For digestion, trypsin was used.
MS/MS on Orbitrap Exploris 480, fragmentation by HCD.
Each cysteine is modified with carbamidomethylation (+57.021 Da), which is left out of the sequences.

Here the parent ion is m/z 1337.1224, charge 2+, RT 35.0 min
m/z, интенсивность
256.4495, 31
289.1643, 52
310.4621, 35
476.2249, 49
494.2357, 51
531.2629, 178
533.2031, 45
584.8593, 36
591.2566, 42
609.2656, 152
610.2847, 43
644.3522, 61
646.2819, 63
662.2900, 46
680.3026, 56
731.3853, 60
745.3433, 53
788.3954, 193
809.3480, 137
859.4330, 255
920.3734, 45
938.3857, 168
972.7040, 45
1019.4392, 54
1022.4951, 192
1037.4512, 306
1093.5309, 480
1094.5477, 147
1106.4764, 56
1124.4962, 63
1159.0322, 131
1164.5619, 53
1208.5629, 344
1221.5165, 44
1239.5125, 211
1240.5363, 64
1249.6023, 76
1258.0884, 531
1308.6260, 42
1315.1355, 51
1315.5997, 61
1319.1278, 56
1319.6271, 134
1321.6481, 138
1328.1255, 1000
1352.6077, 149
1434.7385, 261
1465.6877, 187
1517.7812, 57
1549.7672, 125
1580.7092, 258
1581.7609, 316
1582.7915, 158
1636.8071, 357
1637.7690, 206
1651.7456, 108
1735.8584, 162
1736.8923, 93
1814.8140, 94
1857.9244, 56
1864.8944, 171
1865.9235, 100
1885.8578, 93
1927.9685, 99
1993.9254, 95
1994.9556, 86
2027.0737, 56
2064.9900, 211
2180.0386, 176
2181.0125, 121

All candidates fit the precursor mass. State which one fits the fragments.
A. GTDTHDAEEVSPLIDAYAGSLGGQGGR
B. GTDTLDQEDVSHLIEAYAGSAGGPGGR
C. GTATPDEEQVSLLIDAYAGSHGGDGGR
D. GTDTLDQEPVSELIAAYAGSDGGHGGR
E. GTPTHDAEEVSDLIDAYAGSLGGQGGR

E
b and y ions with a match: 20 for A, 4 for B, 3 for C, 4 for D and 35 for E.

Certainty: 0.99
What each peak is: y3 289.1643 | b5-H2O 476.2249 | b5 494.2357 | y6 531.2629 | b6-H2O 591.2566 | b6 609.2656 | y7 644.3522 | b7-H2O 662.2900 | b7 680.3026 | y8 731.3853 | y9 788.3954 | b8 809.3480 | y10 859.4330 | b9-H2O 920.3734 | b9 938.3857 | b10-H2O 1019.4392 | y11 1022.4951 | b10 1037.4512 | y12 1093.5309 | b11-H2O 1106.4764 | b11 1124.4962 | y23 2+ 1159.0322 | y13 1208.5629 | b12-H2O 1221.5165 | b12 1239.5125 | y25 2+ 1258.0884 | y26 2+ 1308.6260 | y14 1321.6481 | parent-H2O 2+ 1328.1255 | b13 1352.6077 | y15 1434.7385 | b14 1465.6877 | y16 1549.7672 | b15 1580.7092 | y17 1636.8071 | b16 1651.7456 | y18 1735.8584 | b17 1814.8140 | y19 1864.8944 | b18 1885.8578 | y20 1993.9254 | y21 2064.9900 | y22 2180.0386